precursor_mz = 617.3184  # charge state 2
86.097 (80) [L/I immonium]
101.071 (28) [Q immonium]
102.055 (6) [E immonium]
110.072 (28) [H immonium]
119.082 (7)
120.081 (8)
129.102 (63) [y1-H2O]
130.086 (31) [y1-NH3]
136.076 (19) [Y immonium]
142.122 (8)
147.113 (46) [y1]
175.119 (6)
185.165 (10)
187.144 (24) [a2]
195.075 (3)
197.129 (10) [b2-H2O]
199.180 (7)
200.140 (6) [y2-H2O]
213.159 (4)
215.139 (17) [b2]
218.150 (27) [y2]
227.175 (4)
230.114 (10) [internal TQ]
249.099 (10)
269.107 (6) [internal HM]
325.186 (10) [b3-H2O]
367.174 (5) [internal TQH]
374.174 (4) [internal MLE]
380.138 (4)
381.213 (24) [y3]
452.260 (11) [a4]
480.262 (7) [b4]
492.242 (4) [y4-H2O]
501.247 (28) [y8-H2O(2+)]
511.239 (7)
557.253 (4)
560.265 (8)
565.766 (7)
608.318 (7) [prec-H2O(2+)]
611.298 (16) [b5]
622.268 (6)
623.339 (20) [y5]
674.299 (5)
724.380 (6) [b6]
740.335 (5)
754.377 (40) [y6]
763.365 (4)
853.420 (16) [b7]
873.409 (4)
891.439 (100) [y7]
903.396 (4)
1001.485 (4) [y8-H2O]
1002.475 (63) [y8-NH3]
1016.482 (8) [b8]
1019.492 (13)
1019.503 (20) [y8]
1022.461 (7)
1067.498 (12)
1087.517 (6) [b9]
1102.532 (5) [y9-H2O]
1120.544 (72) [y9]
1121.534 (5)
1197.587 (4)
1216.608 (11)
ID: ITQHMLEYAK
How sure: 0.99
Modified residues: none; Error: -0.1 ppm; Share of listed intensity explained: 83%; Cleavages seen: 9 of 9; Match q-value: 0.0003; Source protein: 26S proteasome non-ATPase regulatory subunit 8 (NEMVEDRAFT_v1g190193, A7SIL7); Order not shown by the fragments: none

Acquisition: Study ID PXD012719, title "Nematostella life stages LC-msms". The specimen is from Nematostella vectensis. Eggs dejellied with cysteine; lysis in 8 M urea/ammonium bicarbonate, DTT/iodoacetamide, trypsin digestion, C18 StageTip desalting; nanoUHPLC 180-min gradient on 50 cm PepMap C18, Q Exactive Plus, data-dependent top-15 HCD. The peptides result from digestion with trypsin. Note that fragments of known charge are reported as if singly charged.